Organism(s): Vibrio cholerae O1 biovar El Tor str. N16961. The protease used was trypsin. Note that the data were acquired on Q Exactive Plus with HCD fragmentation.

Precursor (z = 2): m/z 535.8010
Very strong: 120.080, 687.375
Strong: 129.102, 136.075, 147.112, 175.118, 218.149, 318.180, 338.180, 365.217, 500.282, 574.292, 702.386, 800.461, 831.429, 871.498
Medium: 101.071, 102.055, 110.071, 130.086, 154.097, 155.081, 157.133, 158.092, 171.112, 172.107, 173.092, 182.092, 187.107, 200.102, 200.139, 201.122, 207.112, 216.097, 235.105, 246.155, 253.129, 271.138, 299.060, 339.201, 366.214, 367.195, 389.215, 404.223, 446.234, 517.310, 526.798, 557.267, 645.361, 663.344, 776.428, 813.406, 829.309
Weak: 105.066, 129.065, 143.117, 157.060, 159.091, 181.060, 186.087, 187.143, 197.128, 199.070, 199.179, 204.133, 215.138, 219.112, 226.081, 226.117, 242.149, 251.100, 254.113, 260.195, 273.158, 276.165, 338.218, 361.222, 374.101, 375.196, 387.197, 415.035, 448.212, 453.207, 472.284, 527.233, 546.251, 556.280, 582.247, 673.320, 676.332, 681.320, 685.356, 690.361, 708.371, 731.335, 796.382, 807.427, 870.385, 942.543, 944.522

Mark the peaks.
175.118: y1; 246.155: y2; 375.196: y3; 446.234: y4; 574.292: y5; 687.375: y6; 800.461: y7; 871.498: y8; 200.102: b2; 271.138: b3; 158.092: y1-NH3; 556.280: y5-H2O; 557.267: y5-NH3; 182.092: b2-H2O; 253.129: b3-H2O; 254.113: b3-NH3; 366.214: b4-H2O; 367.195: b4-NH3; 807.427: b8-H2O; 101.071: a1; 172.107: a2; 526.798: p-H2O++; 102.055: Imm-E

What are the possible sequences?
QAAILQAEAR, high, 99%

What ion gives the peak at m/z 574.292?
m/z: 574.292 | Ion: y5 | Description: the last 5 residues (QAEAR), charge 1+

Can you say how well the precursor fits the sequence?
The expected m/z is 535.8013, making the error -0.5 ppm.

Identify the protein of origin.
Protein QmcA (VC_0976, Q9KTC6), residues 220 to 229.

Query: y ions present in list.
y1, y2, y3, y4, y5, y6, y7 and y8.